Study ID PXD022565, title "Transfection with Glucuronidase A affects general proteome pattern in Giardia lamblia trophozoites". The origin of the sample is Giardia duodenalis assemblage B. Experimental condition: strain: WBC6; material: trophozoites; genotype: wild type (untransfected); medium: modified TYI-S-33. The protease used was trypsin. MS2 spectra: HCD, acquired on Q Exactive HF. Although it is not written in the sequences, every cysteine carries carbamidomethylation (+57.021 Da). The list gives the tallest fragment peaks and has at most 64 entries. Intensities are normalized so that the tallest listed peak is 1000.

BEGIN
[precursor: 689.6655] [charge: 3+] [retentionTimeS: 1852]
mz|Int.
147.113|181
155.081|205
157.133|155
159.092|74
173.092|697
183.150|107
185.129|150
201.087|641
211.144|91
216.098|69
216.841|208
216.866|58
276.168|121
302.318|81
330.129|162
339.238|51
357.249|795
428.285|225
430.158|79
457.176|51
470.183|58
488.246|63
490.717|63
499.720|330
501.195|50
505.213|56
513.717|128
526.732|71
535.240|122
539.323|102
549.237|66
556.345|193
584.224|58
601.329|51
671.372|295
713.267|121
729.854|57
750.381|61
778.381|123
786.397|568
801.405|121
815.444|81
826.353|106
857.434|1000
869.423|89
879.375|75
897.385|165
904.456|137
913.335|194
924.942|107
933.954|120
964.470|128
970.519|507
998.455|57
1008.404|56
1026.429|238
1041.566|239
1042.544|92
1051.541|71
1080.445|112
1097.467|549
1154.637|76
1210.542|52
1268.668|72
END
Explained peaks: 147.113 = y1 +K | 357.249 = y3 +PI | 428.285 = y4 +A | 556.345 = y5 +Q | 671.372 = y6 +D | 786.397 = y7 +D | 857.434 = y8 +A | 970.519 = y9 +I | 1041.566 = y10 +A | 1154.637 = y11 +L | 1268.668 = y12 +N | 869.423 = y16^2 | 933.954 = y17^2 +E | 201.087 = b2 +AE | 330.129 = b3 +E | 913.335 = b8 | 457.176 = b8^2 | 1026.429 = b9 +L | 513.717 = b9^2 | 1097.467 = b10 +A | 549.237 = b10^2 | 1210.542 = b11 +I | 339.238 = y3-H2O | 539.323 = y5-NH3 | 924.942 = y17-H2O^2 | 1080.445 = b10-NH3 | 173.092 = a2 | 183.150 = PI-CO internal | 211.144 = PI internal | 430.158 = ADDQ internal | 470.183 = MNSH internal
Suggested sequence: AEEMNSHNLAIADDQAPIK
Estimated confidence: very high
Not ruled out: nothing close
Mods: none
Chemical formula: C86H139N25O32S
Monoisotopic mass: 2065.9739 Da
Share of listed intensity explained: 70%
Bonds covered: 13 of 18
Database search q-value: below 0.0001
Neutral mass: 2065.975 Da
Another precursor seems to contribute: LATEYAELPDTR, 2+, precursor 689.85. Ions: 185.129 = b2 | 276.168 = y2 | 488.246 = y4 | 601.329 = y5 | 801.405 = y7 | 964.470 = y8